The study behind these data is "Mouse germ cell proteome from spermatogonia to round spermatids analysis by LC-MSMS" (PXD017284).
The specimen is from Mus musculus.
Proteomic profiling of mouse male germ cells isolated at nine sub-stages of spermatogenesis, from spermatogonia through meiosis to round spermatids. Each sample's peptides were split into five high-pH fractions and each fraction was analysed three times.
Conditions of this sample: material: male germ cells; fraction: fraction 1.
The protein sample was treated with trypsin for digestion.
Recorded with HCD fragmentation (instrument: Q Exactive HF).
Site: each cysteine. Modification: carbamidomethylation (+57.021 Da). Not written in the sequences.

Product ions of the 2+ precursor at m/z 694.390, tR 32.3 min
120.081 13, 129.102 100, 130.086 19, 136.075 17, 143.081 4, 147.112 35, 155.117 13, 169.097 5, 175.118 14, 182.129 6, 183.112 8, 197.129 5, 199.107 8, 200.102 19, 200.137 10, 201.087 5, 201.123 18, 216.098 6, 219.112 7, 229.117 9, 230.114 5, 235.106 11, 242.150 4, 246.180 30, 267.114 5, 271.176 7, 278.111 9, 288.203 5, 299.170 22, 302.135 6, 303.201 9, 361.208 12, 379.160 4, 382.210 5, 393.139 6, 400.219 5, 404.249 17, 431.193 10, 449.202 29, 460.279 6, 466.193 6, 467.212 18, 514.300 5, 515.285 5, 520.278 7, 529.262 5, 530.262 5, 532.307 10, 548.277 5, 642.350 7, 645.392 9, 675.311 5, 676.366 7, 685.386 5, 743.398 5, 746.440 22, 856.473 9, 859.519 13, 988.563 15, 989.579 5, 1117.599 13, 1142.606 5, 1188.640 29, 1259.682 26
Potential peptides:
1. KAAEEITLQTGVK - 0.99
Modified residues: none; Formula: C60H106N16O21; Calculated mass: 1386.7718 Da; Bond coverage: 12 of 12; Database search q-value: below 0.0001; Protein match: Methionine synthase (Mtr, A6H5Y3); Organism: Mus musculus; Neutral mass: 1386.765 Da
Interpreted peaks: 129.102 = y1-H2O; 130.086 = y1-NH3; 143.081 = int AA; 147.112 = y1; 182.129 = b2-H2O; 183.112 = b2-NH3; 200.137 = b2; 201.087 = int AE; 230.114 = int QT; 242.150 = int LQ; 246.180 = y2; 271.176 = b3; 303.201 = y3; 382.210 = b4-H2O; 400.219 = b4; 404.249 = y4; 514.300 = y5-H2O; 515.285 = y5-NH3; 529.262 = b5; 532.307 = y5; 642.350 = b6; 645.392 = y6; 685.386 = prec-H2O++; 743.398 = b7; 746.440 = y7; 856.473 = b8; 859.519 = y8; 988.563 = y9; 1117.599 = y10; 1142.606 = b11; 1188.640 = y11; 1259.682 = y12